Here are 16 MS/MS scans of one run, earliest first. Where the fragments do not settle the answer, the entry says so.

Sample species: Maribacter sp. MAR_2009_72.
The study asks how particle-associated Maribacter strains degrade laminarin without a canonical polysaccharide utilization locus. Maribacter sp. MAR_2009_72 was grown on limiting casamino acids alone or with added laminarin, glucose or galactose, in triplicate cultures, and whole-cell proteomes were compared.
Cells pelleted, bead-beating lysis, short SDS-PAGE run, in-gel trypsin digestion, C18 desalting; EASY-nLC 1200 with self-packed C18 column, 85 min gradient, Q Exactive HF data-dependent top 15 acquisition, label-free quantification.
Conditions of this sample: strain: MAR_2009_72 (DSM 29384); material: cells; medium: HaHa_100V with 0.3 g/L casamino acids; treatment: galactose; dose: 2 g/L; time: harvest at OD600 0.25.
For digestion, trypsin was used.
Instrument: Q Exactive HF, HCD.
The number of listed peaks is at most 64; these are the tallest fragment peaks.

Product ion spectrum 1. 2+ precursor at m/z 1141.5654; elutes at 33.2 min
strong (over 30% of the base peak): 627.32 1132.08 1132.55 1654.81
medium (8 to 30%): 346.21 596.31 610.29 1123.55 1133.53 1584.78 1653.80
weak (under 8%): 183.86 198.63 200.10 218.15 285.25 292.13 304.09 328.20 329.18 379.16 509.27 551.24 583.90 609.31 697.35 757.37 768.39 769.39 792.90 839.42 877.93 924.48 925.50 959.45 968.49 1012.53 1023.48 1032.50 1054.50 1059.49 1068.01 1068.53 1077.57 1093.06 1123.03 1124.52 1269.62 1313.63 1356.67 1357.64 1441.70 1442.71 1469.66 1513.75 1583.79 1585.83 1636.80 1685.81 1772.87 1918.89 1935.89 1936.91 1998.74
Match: QAGRVDPSLSGSASQ[Deamidated]AATSYQAK selected as M+1 (0.65) / QAGRVDPSLSGSASQAATSYQAK selected as M+2 (0.20)
Either deamidation, or the instrument picked a heavier isotope.
What each peak is under the best match: 200.10 -> b2; 218.15 -> y2; 292.13 -> YQ internal; 328.20 -> y3-H2O; 329.18 -> y3-NH3; 346.21 -> y3; 379.16 -> SYQ internal; 509.27 -> y4; 596.31 -> y5; 609.31 -> b6-H2O; 610.29 -> b6-NH3; 627.32 -> b6; 697.35 -> y6; 757.37 -> b16++; 768.39 -> y7; 769.39 -> y7 iso1; 839.42 -> y8; 877.93 -> b19-H2O++; 924.48 -> b9; 959.45 -> b20-H2O++; 1023.48 -> b21-H2O++; 1032.50 -> b21++; 1059.49 -> b22-NH3++; 1068.01 -> b22++; 1068.53 -> b11; 1132.55 -> precursor-NH3++; 1313.63 -> b14; 1357.64 -> y14; 1442.71 -> b15; 1513.75 -> b16; 1584.78 -> b17; 1636.80 -> y17-H2O; 1654.81 -> y17; 1685.81 -> b18; 1772.87 -> b19; 1918.89 -> b20-NH3; 1935.89 -> b20

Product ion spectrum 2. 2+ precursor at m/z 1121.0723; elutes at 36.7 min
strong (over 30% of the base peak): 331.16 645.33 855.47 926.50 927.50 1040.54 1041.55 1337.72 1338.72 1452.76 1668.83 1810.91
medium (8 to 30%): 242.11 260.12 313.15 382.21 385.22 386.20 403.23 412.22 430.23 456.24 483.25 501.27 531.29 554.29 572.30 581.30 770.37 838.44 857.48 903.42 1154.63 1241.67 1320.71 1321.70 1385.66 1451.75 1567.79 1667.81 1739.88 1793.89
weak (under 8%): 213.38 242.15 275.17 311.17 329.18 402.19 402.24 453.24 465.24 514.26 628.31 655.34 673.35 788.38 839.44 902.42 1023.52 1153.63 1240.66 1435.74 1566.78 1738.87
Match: TSAAVAATDNPSINAPINQQQK selected as M+2 (0.98)
What each peak is: 242.11 -> b3-H2O; 242.15 -> AAV internal; 260.12 -> b3; 275.17 -> y2; 313.15 -> b4-H2O; 329.18 -> SAAV internal; 331.16 -> b4; 385.22 -> y3-H2O; 386.20 -> y3-NH3; 403.23 -> y3; 412.22 -> b5-H2O; 430.23 -> b5; 453.24 -> PINQ internal; 483.25 -> b6-H2O; 501.27 -> b6; 514.26 -> y4-NH3; 531.29 -> y4; 554.29 -> b7-H2O; 572.30 -> b7; 581.30 -> PINQQ internal; 628.31 -> y5-NH3; 645.33 -> y5; 655.34 -> b8-H2O; 673.35 -> b8; 770.37 -> b9-H2O; 788.38 -> b9; 838.44 -> y7-NH3; 855.47 -> y7; 902.42 -> b10; 903.42 -> b10 iso1; 926.50 -> y8; 927.50 -> y8 iso1; 1023.52 -> y9-NH3; 1040.54 -> y9; 1041.55 -> y9 iso1; 1153.63 -> y10; 1154.63 -> y10 iso1; 1240.66 -> y11; 1241.67 -> y11 iso1; 1337.72 -> y12; 1338.72 -> y12 iso1; 1451.75 -> y13; 1452.76 -> y13 iso1; 1566.78 -> y14; 1567.79 -> y14 iso1; 1738.87 -> y16; 1739.88 -> y16 iso1

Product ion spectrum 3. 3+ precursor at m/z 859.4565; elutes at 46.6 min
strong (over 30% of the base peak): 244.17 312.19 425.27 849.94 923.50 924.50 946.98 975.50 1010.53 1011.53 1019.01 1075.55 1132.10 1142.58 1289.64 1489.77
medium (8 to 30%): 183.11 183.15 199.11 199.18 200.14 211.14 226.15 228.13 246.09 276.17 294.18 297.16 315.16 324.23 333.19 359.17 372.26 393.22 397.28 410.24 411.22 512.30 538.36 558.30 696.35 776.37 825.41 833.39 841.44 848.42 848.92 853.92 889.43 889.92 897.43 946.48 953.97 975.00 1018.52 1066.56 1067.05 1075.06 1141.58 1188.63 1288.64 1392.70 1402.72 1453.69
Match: TPLIISGPVPEGDRHEFN[Deamidated]ELKPK selected as M+2 (0.90)
What each peak is: 183.15 -> PL-CO internal; 199.11 -> b2; 211.14 -> PL internal; 226.15 -> y2-H2O; 244.17 -> y2; 294.18 -> b3-H2O; 312.19 -> b3; 324.23 -> PLI internal; 372.26 -> y3; 397.28 -> a4; 425.27 -> b4; 538.36 -> b5; 841.44 -> b16-NH3++; 848.92 -> y14++; 849.94 -> b16++; 889.43 -> y15-H2O++; 946.98 -> y16++; 975.50 -> y17++; 1019.01 -> y18++; 1066.56 -> y19-H2O++; 1067.05 -> y19-NH3++; 1075.55 -> y19++; 1132.10 -> y20++; 1142.58 -> y9; 1188.63 -> y21++; 1453.69 -> y12-NH3

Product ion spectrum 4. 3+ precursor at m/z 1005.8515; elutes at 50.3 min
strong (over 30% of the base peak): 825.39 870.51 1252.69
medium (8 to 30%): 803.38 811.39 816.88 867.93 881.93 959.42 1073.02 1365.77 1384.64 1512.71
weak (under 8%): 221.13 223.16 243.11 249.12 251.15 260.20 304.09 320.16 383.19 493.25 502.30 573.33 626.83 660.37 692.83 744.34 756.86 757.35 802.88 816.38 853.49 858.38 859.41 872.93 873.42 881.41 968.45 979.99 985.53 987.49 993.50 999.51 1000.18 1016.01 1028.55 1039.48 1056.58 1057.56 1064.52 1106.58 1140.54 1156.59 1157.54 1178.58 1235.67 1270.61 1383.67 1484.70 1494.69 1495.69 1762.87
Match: TFATADHNTPTINQHLPVADPLSANQLK selected as M+1 (0.99)
What each peak is: 221.13 -> a2; 223.16 -> HL-CO internal; 243.11 -> NQ internal; 249.12 -> b2; 251.15 -> HL internal; 260.20 -> y2; 320.16 -> b3; 383.19 -> PVAD internal; 493.25 -> INQH internal; 502.30 -> y4; 573.33 -> y5; 660.37 -> y6; 692.83 -> b13++; 744.34 -> b7; 756.86 -> b14++; 816.38 -> b15-H2O++; 816.88 -> b15-NH3++; 825.39 -> b15++; 853.49 -> y8-NH3; 858.38 -> b8; 870.51 -> y8; 872.93 -> b16-H2O++; 873.42 -> b16-NH3++; 881.93 -> b16++; 959.42 -> b9; 979.99 -> b18++; 985.53 -> y9; 999.51 -> precursor-H2O+++; 1028.55 -> y19++; 1056.58 -> y10; 1064.52 -> b20-NH3++; 1073.02 -> b20++; 1235.67 -> y12-NH3; 1252.69 -> y12; 1270.61 -> b12; 1365.77 -> y13; 1384.64 -> b13; 1494.69 -> b14-H2O; 1495.69 -> b14-NH3; 1512.71 -> b14; 1762.87 -> b16

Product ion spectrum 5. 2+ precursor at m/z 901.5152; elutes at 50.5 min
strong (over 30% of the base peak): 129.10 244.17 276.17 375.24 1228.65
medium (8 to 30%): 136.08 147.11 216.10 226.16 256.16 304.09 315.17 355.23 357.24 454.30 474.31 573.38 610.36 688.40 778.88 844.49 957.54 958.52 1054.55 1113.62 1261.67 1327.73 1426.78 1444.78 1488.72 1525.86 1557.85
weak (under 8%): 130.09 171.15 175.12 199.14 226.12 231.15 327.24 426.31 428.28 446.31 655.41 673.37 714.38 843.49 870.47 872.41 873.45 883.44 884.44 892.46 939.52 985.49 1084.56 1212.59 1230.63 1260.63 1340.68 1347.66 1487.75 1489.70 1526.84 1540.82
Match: FKVVVDGVNSTGGIAIPK selected as M+1 (0.99)
What each peak is: 129.10 -> y1-H2O; 130.09 -> y1-NH3; 147.11 -> y1; 171.15 -> VV-CO internal; 199.14 -> VV internal; 216.10 -> TGG internal; 226.16 -> y2-H2O; 244.17 -> y2; 276.17 -> b2; 327.24 -> KVV internal; 355.23 -> GIAI internal; 375.24 -> b3; 426.31 -> KVVV internal; 428.28 -> y4; 446.31 -> a4; 474.31 -> b4; 573.38 -> b5; 655.41 -> y7; 688.40 -> b6; 714.38 -> b15-NH3++; 843.49 -> y9; 844.49 -> b8; 939.52 -> y10-H2O; 957.54 -> y10; 958.52 -> b9; 1113.62 -> y12; 1228.65 -> y13; 1327.73 -> y14; 1426.78 -> y15; 1444.78 -> b15; 1525.86 -> y16; 1540.82 -> b16-NH3; 1557.85 -> b16

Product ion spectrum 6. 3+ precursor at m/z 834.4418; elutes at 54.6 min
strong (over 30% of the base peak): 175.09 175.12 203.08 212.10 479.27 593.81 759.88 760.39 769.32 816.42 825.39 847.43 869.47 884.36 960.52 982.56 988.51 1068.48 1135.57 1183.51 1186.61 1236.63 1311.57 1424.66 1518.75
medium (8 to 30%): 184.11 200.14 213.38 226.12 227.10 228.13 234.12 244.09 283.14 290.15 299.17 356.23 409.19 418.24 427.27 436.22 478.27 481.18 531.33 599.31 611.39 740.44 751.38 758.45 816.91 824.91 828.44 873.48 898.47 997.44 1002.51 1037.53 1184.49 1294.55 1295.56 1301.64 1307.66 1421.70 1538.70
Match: KANIAIQ[Deamidated]ELPNATFDDQVLKDR selected as M+1 (0.90)
What each peak is: 175.12 -> y1; 184.11 -> PN-CO internal; 200.14 -> b2; 212.10 -> PN internal; 228.13 -> NI internal; 244.09 -> DQ internal; 283.14 -> PNA internal; 290.15 -> y2; 299.17 -> ANI internal; 418.24 -> y3; 427.27 -> b4; 531.33 -> y4; 611.39 -> b6; 740.44 -> b7; 751.38 -> y13-NH3++; 758.45 -> y6; 759.88 -> y13++; 816.42 -> y14++; 828.44 -> precursor-NH3+++; 869.47 -> b8; 873.48 -> y7; 982.56 -> b9; 988.51 -> y8; 1037.53 -> y18++; 1135.57 -> y9; 1186.61 -> y21++; 1236.63 -> y10; 1307.66 -> y11; 1421.70 -> y12; 1518.75 -> y13

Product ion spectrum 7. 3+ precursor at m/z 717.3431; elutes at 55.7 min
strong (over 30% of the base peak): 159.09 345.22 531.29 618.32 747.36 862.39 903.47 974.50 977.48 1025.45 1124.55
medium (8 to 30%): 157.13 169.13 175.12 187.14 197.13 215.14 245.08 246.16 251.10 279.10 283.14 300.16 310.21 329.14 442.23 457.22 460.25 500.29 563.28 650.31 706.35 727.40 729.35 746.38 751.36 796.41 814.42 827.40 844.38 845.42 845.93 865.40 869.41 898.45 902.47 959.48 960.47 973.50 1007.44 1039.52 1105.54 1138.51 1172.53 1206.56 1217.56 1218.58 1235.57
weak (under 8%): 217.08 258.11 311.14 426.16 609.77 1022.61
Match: KLNQWGSYFYDESADVAR selected as M+1 (0.99)
What each peak is: 159.09 -> immonium W; 175.12 -> y1; 217.08 -> ES internal; 245.08 -> DE internal; 246.16 -> y2; 251.10 -> SY internal; 279.10 -> YD internal; 283.14 -> YF-CO internal; 311.14 -> YF internal; 345.22 -> y3; 460.25 -> y4; 531.29 -> y5; 618.32 -> y6; 729.35 -> y7-H2O; 747.36 -> y7; 796.41 -> b7-H2O; 814.42 -> b7; 844.38 -> y8-H2O; 862.39 -> y8; 959.48 -> b8-H2O; 960.47 -> b8-NH3; 977.48 -> b8; 1007.44 -> y9-H2O; 1025.45 -> y9; 1124.55 -> b9; 1172.53 -> y10

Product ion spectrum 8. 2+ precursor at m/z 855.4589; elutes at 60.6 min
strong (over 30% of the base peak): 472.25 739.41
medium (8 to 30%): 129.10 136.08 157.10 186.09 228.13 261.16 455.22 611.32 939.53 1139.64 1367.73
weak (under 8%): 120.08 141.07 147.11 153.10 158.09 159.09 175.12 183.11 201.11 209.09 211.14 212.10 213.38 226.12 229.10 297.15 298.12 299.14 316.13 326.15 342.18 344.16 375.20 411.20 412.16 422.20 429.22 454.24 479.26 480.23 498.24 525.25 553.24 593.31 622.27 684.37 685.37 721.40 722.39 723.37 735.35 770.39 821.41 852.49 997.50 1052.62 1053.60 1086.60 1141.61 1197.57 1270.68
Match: GVANPMSISIPGIPNNK selected as M+1 (0.99)
What each peak is: 129.10 -> a2; 147.11 -> y1; 157.10 -> b2; 158.09 -> AN-CO internal; 186.09 -> AN internal; 201.11 -> PM-CO internal; 211.14 -> IP internal; 212.10 -> NP internal; 228.13 -> b3; 229.10 -> PM internal; 261.16 -> y2; 298.12 -> PMS-H2O internal; 316.13 -> PMS internal; 342.18 -> b4; 375.20 -> y3; 422.20 -> b5-NH3; 429.22 -> PMSI internal; 454.24 -> y4-H2O; 455.22 -> y4-NH3; 472.25 -> y4; 479.26 -> PGIPN internal; 553.24 -> b6-NH3; 684.37 -> y13++; 739.41 -> y7; 770.39 -> b8; 852.49 -> y8; 939.53 -> y9; 1052.62 -> y10; 1139.64 -> y11; 1270.68 -> y12; 1367.73 -> y13

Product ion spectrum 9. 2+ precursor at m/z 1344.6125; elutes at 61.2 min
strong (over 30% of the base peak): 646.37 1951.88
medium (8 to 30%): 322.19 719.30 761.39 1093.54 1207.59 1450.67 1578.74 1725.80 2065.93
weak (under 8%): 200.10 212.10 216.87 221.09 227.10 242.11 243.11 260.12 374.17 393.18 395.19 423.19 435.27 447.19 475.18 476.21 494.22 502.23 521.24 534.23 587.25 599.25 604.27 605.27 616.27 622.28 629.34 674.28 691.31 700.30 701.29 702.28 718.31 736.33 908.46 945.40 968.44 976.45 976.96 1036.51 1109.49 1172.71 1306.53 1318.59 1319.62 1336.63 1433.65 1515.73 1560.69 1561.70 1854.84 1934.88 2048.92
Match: TTGYAQNPEFQNENGQFDPNIFR selected as M+1 (0.99)
What each peak is: 200.10 -> AQ internal; 212.10 -> NP internal; 221.09 -> GY internal; 227.10 -> PE internal; 242.11 -> b3-H2O; 243.11 -> QN internal; 260.12 -> b3; 322.19 -> y2; 374.17 -> PEF internal; 393.18 -> TGYA internal; 395.19 -> a4; 423.19 -> b4; 435.27 -> y3; 476.21 -> b5-H2O; 494.22 -> b5; 502.23 -> PEFQ internal; 604.27 -> b6-H2O; 616.27 -> PEFQN internal; 622.28 -> b6; 629.34 -> y5-NH3; 646.37 -> y5; 718.31 -> b7-H2O; 719.30 -> b7-NH3; 736.33 -> b7; 761.39 -> y6; 908.46 -> y7; 945.40 -> b9-NH3; 976.45 -> y16++; 976.96 -> y16++ iso1; 1036.51 -> y8; 1093.54 -> y9; 1109.49 -> b10; 1207.59 -> y10; 1336.63 -> y11; 1433.65 -> y12-NH3; 1450.67 -> y12; 1561.70 -> y13-NH3; 1578.74 -> y13; 1725.80 -> y14; 1854.84 -> y15; 1934.88 -> y16-NH3; 1951.88 -> y16; 2048.92 -> y17-NH3; 2065.93 -> y17

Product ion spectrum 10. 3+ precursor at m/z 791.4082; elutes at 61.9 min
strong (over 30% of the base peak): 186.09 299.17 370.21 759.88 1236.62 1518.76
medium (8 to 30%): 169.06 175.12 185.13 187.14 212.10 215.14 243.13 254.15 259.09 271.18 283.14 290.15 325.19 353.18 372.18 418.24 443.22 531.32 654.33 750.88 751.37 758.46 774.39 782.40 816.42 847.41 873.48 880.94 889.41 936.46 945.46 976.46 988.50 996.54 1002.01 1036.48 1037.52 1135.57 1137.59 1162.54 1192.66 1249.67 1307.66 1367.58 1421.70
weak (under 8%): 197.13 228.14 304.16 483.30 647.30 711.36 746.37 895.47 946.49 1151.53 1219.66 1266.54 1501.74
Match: ANIAIQ[Deamidated]ELPNATFDDQVLKDR (0.90)
What each peak is: 169.06 -> b2-NH3; 175.12 -> y1; 185.13 -> IA internal; 186.09 -> b2; 212.10 -> PN internal; 215.14 -> IQ[Deamidated]-CO internal; 228.14 -> NI internal; 243.13 -> IQ[Deamidated] internal; 259.09 -> Q[Deamidated]E internal; 271.18 -> a3; 283.14 -> PNA internal; 290.15 -> y2; 299.17 -> b3; 325.19 -> LPN internal; 353.18 -> b4-NH3; 370.21 -> b4; 372.18 -> IQ[Deamidated]E internal; 418.24 -> y3; 443.22 -> AIQ[Deamidated]E internal; 483.30 -> b5; 531.32 -> y4; 654.33 -> y11++; 711.36 -> y12++; 750.88 -> y13-H2O++; 751.37 -> y13-NH3++; 758.46 -> y6; 759.88 -> y13++; 816.42 -> y14++; 873.48 -> y7; 880.94 -> y15++; 936.46 -> y16-H2O++; 945.46 -> y16++; 988.50 -> y8; 1002.01 -> y17++; 1037.52 -> y18++; 1135.57 -> y9; 1236.62 -> y10; 1307.66 -> y11; 1421.70 -> y12; 1501.74 -> y13-NH3; 1518.76 -> y13

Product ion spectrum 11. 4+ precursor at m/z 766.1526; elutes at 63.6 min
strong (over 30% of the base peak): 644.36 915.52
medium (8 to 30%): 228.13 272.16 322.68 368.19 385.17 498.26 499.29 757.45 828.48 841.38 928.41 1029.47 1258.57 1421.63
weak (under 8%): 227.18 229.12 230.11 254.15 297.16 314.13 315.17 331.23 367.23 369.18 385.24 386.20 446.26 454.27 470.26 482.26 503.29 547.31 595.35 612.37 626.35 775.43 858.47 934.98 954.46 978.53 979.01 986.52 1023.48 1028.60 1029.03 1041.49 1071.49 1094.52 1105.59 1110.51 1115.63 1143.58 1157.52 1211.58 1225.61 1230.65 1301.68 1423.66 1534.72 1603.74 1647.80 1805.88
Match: NLSALLYTQTSPGRGETGADISAIPTDAIK selected as M+1 (0.99)
What each peak is: 227.18 -> LL internal; 228.13 -> b2; 229.12 -> DI internal; 230.11 -> TQ internal; 254.15 -> LSA-H2O internal; 272.16 -> LSA internal; 297.16 -> b3-H2O; 314.13 -> PTD internal; 315.17 -> b3; 322.68 -> y6++; 331.23 -> y3; 368.19 -> b4-H2O; 369.18 -> b4-NH3; 385.17 -> PTDA internal; 385.24 -> LSAL internal; 386.20 -> b4; 446.26 -> y4; 482.26 -> b5-NH3; 498.26 -> PTDAI internal; 499.29 -> b5; 547.31 -> y5; 595.35 -> b6-NH3; 612.37 -> b6; 626.35 -> y6-H2O; 644.36 -> y6; 757.45 -> y7; 775.43 -> b7; 828.48 -> y8; 858.47 -> b8-H2O; 915.52 -> y9; 934.98 -> y19++; 1028.60 -> y10; 1029.03 -> y21++; 1105.59 -> b10; 1143.58 -> y23++

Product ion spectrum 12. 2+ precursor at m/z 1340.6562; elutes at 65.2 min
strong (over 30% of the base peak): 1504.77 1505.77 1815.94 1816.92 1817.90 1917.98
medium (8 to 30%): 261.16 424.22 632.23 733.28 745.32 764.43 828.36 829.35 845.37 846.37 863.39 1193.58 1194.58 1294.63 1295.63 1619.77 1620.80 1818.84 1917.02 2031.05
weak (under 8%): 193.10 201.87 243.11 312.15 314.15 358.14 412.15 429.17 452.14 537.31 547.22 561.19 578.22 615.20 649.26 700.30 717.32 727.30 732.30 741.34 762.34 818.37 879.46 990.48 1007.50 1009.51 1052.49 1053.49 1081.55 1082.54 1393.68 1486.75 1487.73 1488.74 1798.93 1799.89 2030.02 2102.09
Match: GYDNQALTPVDPITGEQDGGLIYNK selected as M+2 (0.98)
What each peak is: 193.10 -> a2; 261.16 -> y2; 312.15 -> PVD internal; 314.15 -> NQA internal; 358.14 -> DNQ internal; 424.22 -> y3; 429.17 -> DNQA internal; 537.31 -> y4; 561.19 -> b5-NH3; 578.22 -> b5; 632.23 -> b6-NH3; 649.26 -> b6; 745.32 -> b7-NH3; 762.34 -> b7; 764.43 -> y7; 845.37 -> b8-H2O; 846.37 -> b8-NH3; 863.39 -> b8; 879.46 -> y8; 990.48 -> y9-NH3; 1007.50 -> y9; 1193.58 -> y11; 1194.58 -> y11 iso1; 1294.63 -> y12; 1295.63 -> y12 iso1; 1486.75 -> y14-H2O; 1487.73 -> y14-NH3; 1488.74 -> y14-NH3 iso1; 1504.77 -> y14; 1505.77 -> y14 iso1; 1619.77 -> y15; 1815.94 -> y17; 2030.02 -> y19

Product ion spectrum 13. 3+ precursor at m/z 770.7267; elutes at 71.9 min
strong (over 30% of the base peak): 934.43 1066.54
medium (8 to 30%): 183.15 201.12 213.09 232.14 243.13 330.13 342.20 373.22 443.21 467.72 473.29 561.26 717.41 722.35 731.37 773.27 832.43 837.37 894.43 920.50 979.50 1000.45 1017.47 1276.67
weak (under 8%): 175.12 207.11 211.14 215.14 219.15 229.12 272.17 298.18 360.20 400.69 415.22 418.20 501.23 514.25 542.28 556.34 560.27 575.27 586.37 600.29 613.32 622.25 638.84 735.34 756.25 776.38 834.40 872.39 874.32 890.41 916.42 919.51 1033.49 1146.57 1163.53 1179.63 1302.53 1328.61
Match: VFNQQNSAQP[Oxidation]ISFDMLLNAR selected as M+1 (0.70)
What each peak is: 175.12 -> y1; 219.15 -> a2; 360.20 -> y3; 473.29 -> y4; 586.37 -> y5; 717.41 -> y6; 832.43 -> y7; 872.39 -> b8-NH3; 979.50 -> y8; 1000.45 -> b9-NH3; 1017.47 -> b9; 1066.54 -> y9; 1179.63 -> y10

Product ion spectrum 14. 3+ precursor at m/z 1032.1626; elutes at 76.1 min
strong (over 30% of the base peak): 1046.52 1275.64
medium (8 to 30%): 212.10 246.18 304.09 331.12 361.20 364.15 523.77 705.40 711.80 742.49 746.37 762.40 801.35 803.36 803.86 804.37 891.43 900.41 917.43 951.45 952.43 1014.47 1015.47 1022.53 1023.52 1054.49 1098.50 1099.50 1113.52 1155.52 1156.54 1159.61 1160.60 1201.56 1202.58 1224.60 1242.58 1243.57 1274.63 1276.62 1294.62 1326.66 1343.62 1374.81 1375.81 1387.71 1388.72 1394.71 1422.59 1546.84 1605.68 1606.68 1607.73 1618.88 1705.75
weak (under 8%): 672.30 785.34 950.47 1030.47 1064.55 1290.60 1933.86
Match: AIVWHDDNFGSTFDVIDIPEDMKAEVK selected as M+3 (0.60) / AIVWHDDN[Deamidated]FGSTFDVIDIPEDMKAEVK selected as M+2 (0.30)
Either deamidation, or the instrument picked a heavier isotope.
What each peak is under the best match: 246.18 -> y2; 364.15 -> TFD internal; 523.77 -> y9++; 672.30 -> b12++; 705.40 -> y6; 803.36 -> b14++; 803.86 -> b14++ iso1; 900.41 -> b16-H2O++; 951.45 -> b8; 1014.47 -> b18-H2O++; 1046.52 -> y9; 1098.50 -> b9; 1099.50 -> b9 iso1; 1155.52 -> b10; 1159.61 -> y10; 1160.60 -> y10 iso1; 1242.58 -> b11; 1274.63 -> y11; 1275.64 -> y11 iso1; 1343.62 -> b12; 1387.71 -> y12; 1388.72 -> y12 iso1; 1605.68 -> b14; 1606.68 -> b14 iso1

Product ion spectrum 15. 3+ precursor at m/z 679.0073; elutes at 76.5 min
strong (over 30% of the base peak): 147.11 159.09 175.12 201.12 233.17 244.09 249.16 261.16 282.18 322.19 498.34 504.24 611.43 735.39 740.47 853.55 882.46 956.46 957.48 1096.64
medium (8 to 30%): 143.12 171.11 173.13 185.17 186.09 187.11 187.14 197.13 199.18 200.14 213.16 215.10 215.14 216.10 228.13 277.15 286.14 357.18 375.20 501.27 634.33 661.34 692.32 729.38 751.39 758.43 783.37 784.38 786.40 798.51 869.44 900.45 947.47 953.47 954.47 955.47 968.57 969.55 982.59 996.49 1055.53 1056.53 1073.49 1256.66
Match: YLLN[Deamidated]GSVQYNFTSEISAK (0.60) / YLLNGSVQ[Deamidated]YNFTSEISAK (0.15) / YLLNGSVQYNFTSEISAK selected as M+1 (0.10)
Either deamidation, or the instrument picked a heavier isotope.
What each peak is under the best match: 147.11 -> y1; 200.14 -> y2-H2O; 201.12 -> y2-NH3; 249.16 -> a2; 277.15 -> b2; 634.33 -> y6; 735.39 -> y7; 882.46 -> y8; 996.49 -> y9

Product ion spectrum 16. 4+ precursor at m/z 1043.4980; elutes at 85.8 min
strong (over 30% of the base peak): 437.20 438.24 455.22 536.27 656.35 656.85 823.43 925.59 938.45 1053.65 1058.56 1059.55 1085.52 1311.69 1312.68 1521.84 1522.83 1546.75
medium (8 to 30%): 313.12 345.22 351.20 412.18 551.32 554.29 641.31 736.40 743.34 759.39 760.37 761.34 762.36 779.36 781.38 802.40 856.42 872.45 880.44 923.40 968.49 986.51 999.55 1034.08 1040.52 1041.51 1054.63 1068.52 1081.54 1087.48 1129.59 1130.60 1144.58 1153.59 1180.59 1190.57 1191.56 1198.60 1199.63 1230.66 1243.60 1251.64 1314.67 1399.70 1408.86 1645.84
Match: NDTFSTLPEGQNSFYYPAVSASFVFSNLFDSNAISFGK selected as M+2 (0.80) / NDTFSTLPEGQN[Deamidated]SFYYPAVSASFVFSNLFDSNAISFGK selected as M+1 (0.05)
Either deamidation, or the instrument picked a heavier isotope.
What each peak is under the best match: 313.12 -> b3-H2O; 351.20 -> y3; 412.18 -> PEGQ internal; 437.20 -> TFST internal; 438.24 -> y4; 551.32 -> y5; 736.40 -> y7; 761.34 -> b7-H2O; 779.36 -> b7; 823.43 -> y8; 938.45 -> y9; 1068.52 -> y10-NH3; 1085.52 -> y10; 1144.58 -> y22-NH3++; 1180.59 -> y11-H2O; 1198.60 -> y11; 1399.70 -> y13; 1546.75 -> y14; 1645.84 -> y15